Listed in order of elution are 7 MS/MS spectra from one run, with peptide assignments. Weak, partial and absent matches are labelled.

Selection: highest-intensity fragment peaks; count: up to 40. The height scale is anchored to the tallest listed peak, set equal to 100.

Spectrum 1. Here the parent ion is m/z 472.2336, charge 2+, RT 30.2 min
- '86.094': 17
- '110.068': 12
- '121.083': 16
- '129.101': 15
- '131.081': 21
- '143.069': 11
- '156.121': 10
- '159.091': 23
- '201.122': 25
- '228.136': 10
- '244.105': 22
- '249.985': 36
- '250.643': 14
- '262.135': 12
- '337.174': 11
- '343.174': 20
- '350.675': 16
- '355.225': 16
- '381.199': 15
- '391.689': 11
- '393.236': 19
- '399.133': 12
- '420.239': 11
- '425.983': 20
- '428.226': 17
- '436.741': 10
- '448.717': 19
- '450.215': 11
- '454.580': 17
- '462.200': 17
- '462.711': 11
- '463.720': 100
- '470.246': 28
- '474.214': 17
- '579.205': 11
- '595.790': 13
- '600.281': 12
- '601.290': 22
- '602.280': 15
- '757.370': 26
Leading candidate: WGVMASHR
Conf.: 0.90
Molecular formula: C41H62N14O10S; Intensity explained: 41%; Bond coverage: 4 of 7; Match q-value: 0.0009
Ions assigned:
immonium H 110.07
immonium W 159.09
b2 244.11
b3 343.17
y6^2+ 350.68
y3-H2O 381.20
p-NH3^2+ 463.72
y4 470.25
b4 474.21
y5 601.29
y7 757.37

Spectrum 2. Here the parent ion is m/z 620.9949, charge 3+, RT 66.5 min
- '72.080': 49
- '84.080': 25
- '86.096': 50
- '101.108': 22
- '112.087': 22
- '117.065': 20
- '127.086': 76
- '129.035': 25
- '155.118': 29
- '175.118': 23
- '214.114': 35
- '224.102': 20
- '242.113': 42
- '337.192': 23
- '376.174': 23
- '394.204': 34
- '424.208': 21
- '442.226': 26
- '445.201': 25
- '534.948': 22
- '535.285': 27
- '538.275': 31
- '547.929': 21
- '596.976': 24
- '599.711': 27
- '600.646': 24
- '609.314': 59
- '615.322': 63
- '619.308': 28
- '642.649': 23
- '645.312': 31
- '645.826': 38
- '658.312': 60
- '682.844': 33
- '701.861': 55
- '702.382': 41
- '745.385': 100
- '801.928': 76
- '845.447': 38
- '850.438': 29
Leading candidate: K[Carbamyl]SLSINEFLKPAEGER
Conf.: 0.40
Ions assigned:
immonium K-NH3 84.08
immonium L/I 86.10
immonium K 101.11
immonium R-NH3 112.09
y1 175.12
b2-NH3 242.11
b4-NH3 442.23
p-NH3^3+ 615.32
y6 658.31
y12^2+ 701.86
y13^2+ 745.39
y14^2+ 801.93
y15^2+ 845.45

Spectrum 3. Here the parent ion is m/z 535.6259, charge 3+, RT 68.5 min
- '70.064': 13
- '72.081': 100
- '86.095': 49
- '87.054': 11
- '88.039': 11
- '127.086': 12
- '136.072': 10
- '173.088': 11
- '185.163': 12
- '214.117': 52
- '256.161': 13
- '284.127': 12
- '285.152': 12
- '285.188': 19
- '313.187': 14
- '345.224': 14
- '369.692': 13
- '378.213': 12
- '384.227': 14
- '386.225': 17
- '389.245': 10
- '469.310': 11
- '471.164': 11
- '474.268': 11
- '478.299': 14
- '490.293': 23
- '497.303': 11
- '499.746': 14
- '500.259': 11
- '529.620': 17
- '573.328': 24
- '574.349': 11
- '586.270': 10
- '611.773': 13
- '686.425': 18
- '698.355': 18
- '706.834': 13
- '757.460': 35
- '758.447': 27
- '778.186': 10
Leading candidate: unknown

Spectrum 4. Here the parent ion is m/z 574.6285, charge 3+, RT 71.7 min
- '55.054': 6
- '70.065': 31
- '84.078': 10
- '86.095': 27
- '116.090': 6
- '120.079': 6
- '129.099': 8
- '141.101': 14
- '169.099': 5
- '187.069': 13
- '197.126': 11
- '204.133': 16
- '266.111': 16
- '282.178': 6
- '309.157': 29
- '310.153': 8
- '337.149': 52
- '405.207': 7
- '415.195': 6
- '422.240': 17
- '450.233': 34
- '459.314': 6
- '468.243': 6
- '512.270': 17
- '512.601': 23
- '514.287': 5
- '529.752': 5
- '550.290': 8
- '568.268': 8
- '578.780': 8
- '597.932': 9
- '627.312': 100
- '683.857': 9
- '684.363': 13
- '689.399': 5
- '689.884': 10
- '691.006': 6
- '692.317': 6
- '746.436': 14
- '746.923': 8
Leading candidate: EGPALPVLDHMIEDGK isolated at M+1
Conf.: 0.90
Molecular formula: C75H121N19O25S; Intensity explained: 66%; Bond coverage: 7 of 15; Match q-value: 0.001; From protein: Caffeoyl-CoA O-methyltransferase (L484_027504, W9S8U4); Position in protein: 137-152
Ions assigned:
immonium P 70.07
immonium L/I 86.10
b2 187.07
int. PV 197.13
y2 204.13
b3-H2O 266.11
int. PAL 282.18
b4-H2O 337.15
y7^2+ 415.20
b5-H2O 450.23
b5 468.24
y14^3+ 512.27
y14^3+ 13C 512.60
y10^2+ 578.78
y11^2+ 627.31
y12^2+ 683.86
y12^2+ 13C 684.36
y6 692.32

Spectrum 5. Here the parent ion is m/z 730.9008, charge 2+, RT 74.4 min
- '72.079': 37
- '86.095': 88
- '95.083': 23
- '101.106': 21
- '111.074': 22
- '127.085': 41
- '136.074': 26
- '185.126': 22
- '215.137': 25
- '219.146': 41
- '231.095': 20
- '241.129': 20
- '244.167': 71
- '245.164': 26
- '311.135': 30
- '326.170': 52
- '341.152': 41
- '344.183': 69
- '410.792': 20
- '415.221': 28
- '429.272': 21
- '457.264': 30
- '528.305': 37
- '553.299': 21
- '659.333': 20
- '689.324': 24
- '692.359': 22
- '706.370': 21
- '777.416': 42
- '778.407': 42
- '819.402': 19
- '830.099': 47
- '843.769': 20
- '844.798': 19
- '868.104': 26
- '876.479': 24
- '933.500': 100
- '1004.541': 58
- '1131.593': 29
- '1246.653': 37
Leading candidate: ITEIAGVALSFDPK
Conf.: 0.99
Molecular formula: C67H109N15O21; Intensity explained: 54%; Bond coverage: 8 of 13; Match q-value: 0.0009; From protein: Glutamine synthetase (L484_001109, W9SNP7); Position in protein: 224-237
Ions assigned:
immonium V 72.08
immonium L/I 86.10
immonium K 101.11
b2 215.14
int. TE 231.10
y2 244.17
b3-H2O 326.17
b3 344.18
a4 429.27
b4 457.26
b5 528.31
y6 706.37
y7 777.42
y8 876.48
y9 933.50
y10 1004.54
y12 1246.65

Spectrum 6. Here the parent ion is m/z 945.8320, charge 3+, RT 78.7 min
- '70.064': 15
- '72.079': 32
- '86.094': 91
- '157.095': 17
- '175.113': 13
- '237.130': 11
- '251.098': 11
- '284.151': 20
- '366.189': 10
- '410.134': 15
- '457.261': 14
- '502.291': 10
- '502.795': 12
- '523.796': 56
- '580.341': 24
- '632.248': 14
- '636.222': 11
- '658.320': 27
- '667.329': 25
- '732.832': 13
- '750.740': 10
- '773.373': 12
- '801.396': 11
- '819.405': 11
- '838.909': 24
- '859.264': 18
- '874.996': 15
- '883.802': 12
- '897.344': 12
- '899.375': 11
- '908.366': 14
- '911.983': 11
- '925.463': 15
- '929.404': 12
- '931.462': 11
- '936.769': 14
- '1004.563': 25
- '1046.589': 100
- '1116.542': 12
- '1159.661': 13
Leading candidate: VDTDSNISTTVTVTEILPSTKTIASAK[Carbamyl]
Conf.: 0.40
Ions assigned:
immonium P 70.06
immonium V 72.08
immonium L/I 86.09
y10^2+ 523.80
y11^2+ 580.34
b6 632.25
y10 1046.59
y11 1159.66

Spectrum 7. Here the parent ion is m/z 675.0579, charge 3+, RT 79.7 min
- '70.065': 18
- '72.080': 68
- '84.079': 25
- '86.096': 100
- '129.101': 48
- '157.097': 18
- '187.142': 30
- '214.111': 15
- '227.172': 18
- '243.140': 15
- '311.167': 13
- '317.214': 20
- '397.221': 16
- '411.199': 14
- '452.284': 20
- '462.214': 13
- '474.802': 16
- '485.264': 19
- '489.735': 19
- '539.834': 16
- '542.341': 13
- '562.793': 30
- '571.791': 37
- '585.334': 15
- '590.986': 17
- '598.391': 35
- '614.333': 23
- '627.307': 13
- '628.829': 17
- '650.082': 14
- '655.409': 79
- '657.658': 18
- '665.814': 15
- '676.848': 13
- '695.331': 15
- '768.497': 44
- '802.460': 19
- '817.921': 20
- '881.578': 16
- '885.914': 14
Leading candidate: GVSK[Carbamyl]AVENVNTIIGPALIGK
Conf.: 0.40
Ions assigned:
immonium P 70.07
immonium V 72.08
immonium K-NH3 84.08
immonium L/I 86.10
a2 129.10
b2 157.10
y3 317.21
b4-H2O 397.22
int. PALIG 452.28
y11-H2O^2+ 539.83
b11^2+ 571.79
b6 585.33
y6 598.39
y7 655.41
y8 768.50
y9 881.58

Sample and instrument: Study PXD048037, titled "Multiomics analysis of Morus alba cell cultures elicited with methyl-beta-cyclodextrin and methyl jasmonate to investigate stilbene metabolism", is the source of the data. The origin of the sample is Morus alba. Morus alba cell suspension cultures were elicited with methyl-beta-cyclodextrin plus methyl jasmonate to study stilbene biosynthesis. Elicited and control cultures were sampled over a time course, and label-free proteomics was run at 24, 48 and 72 hours alongside RNA-seq used to reannotate the genome. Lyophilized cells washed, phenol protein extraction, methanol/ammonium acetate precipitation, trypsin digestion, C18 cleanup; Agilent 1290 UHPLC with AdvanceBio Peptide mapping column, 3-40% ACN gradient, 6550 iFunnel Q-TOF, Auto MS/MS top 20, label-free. Sample details: material: suspension culture cells; extract: total protein, phenol extraction, tryptic digest. Proteolysis was carried out with trypsin. For these measurements the instrument was 6550 iFunnel Q-TOF LC/MS and fragmentation was done by CID.